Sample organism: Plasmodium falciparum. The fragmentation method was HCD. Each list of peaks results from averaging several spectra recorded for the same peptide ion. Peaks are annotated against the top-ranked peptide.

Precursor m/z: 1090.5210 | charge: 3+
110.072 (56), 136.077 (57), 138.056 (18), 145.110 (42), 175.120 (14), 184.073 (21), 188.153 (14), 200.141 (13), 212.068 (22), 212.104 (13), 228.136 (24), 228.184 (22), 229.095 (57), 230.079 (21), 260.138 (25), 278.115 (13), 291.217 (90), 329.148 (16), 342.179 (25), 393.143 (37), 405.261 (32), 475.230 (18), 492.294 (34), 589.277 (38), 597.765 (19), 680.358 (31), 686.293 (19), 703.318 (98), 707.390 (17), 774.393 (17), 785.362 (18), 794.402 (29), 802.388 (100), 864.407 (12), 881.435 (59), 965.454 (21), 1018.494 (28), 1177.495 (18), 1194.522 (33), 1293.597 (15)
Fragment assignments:
| m/z | ion |
|---|---|
| 291.217 | y(1) |
| 405.261 | y(2) |
| 492.294 | y(3) |
| 680.358 | y(5) |
| 794.402 | y(6) |
| 881.435 | y(7) |
| 1018.494 | y(8) |
| 260.138 | b(1) |
| 475.230 | b(3) |
| 589.277 | b(4) |
| 703.318 | b(5) |
| 802.388 | b(6) |
| 965.454 | b(7) |
| 1194.522 | b(9) |
| 1293.597 | b(10) |
| 864.407 | y(7)-NH3 |
| 686.293 | b(5)-NH3 |
| 785.362 | b(6)-NH3 |
| 1177.495 | b(9)-NH3 |
| 774.393 | a(6) |
| 200.141 | internal-IN-CO |
| 228.136 | internal-IN |
| 229.095 | internal-NN |
| 230.079 | internal-ND |
| 278.115 | internal-YN |
| 329.148 | internal-NDV |
| 342.179 | internal-INN |
| 393.143 | internal-YND |
| 110.072 | imm H |
| 136.077 | imm Y |
| 145.110 | intact tag |
Sequence: (itraq4)-DTNNNVYNDVLINNINNYHSNGMSNK(itraq4)
Certainty: high
Modifications: an iTRAQ 4-plex tag on the N-terminus and an iTRAQ 4-plex tag on K26; Chemical formula: C131[13C]6H213N41[15N]2O48S; Theoretical neutral mass: 3268.5411 Da; Share of listed intensity explained: 87%; Backbone bonds with an ion: 15 of 25